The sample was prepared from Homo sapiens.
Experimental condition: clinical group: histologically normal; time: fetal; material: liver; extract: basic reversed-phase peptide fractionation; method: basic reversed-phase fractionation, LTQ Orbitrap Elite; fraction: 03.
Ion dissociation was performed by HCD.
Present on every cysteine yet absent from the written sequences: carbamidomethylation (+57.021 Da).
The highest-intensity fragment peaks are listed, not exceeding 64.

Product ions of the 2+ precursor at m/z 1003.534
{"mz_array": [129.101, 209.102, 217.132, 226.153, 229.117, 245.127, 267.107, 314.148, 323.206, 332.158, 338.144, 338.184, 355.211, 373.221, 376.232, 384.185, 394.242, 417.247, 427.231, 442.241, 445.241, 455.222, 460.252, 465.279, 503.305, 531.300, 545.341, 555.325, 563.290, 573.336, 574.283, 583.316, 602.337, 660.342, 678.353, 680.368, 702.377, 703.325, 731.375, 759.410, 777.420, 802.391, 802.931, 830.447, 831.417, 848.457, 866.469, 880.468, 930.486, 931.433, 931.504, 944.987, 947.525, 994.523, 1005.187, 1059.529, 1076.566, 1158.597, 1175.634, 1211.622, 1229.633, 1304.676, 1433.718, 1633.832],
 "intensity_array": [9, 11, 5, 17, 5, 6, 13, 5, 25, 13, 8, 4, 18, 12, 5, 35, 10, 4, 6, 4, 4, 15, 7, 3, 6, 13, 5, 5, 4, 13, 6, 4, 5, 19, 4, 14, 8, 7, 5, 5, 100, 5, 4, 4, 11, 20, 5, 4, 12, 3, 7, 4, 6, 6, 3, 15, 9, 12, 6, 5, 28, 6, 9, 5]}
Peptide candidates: {"KPFSIEEVEVAPPKAHEV": "very high"}
Share of listed intensity explained: 89%
Backbone bonds with an ion: 16 of 17
Residues the ladder does not order: K1-P2
Peak labels:
internal-AH 209.10
internal-PF-CO 217.13
b2 226.15
y2-H2O 229.12
internal-PF 245.13
internal-HE 267.11
internal-PFS-H2O 314.15
internal-PPK 323.21
internal-PFS 332.16
internal-AHE 338.14
b3-H2O 355.21
b3 373.22
y3 384.19
internal-APPK 394.24
b4-H2O 442.24
internal-PFSI 445.24
y4 455.22
b4 460.25
internal-PPKAH 531.30
a5 545.34
b5-H2O 555.33
internal-PKAHE 563.29
b5 573.34
internal-PFSIE 574.28
y5 583.32
internal-PPKAHE 660.34
y6 680.37
b6 702.38
internal-PFSIEE 703.33
y7-H2O 759.41
y7 777.42
b15-H2O++ 802.93
y8-H2O 830.45
b7 831.42
y8 848.46
b16++ 880.47
b8 930.49
b17++ 944.99
y9 947.53
prec-H2O++ 994.52
b9 1059.53
y10 1076.57
b10 1158.60
y11 1175.63
b11-H2O 1211.62
b11 1229.63
y12 1304.68
y13 1433.72
y15 1633.83